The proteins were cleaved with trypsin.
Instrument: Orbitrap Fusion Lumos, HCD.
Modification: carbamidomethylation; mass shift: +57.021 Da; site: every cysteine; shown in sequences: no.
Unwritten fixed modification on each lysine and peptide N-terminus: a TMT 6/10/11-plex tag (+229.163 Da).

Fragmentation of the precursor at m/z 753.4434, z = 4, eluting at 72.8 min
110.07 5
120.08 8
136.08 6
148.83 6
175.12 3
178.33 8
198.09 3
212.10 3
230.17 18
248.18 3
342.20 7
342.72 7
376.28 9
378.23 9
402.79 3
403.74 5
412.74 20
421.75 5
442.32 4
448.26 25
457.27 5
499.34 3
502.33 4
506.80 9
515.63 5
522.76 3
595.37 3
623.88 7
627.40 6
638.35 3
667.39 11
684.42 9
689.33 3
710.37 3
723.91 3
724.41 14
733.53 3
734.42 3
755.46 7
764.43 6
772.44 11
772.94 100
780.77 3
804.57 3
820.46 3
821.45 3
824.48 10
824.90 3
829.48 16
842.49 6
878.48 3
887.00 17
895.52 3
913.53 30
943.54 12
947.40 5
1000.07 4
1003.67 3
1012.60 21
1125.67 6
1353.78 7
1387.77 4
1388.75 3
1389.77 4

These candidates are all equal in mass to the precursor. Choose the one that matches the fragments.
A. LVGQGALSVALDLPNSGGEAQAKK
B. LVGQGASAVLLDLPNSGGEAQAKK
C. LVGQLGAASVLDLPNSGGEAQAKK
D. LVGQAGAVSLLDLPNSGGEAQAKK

Choice B (LVGQGASAVLLDLPNSGGEAQAKK). Count the b and y ions that match: 22 for A, 26 for B, 20 for C and 23 for D.

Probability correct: 99%
Peak labels: int. PN = 212.10; tag ion = 230.17; int. LLD = 342.20; y1+ = 376.28; y3++ = 402.79; b2+ = 442.32; b3+ = 499.34; y5++ = 502.33; y11+++ = 515.63; y7++ = 595.37; y8++ = 623.88; b4+ = 627.40; y9++ = 667.39; b5+ = 684.42; y10++ = 724.41; y2+ = 733.53; b6+ = 755.46; y11-NH3++ = 764.43; y11++ = 772.94; y3+ = 804.57; b7-H2O+ = 824.48; y12++ = 829.48; b7+ = 842.49; y13-NH3++ = 878.48; y13++ = 887.00; b8-H2O+ = 895.52; b8+ = 913.53; y14++ = 943.54; y15++ = 1000.07; y5+ = 1003.67; b9+ = 1012.60; b10+ = 1125.67; b12+ = 1353.78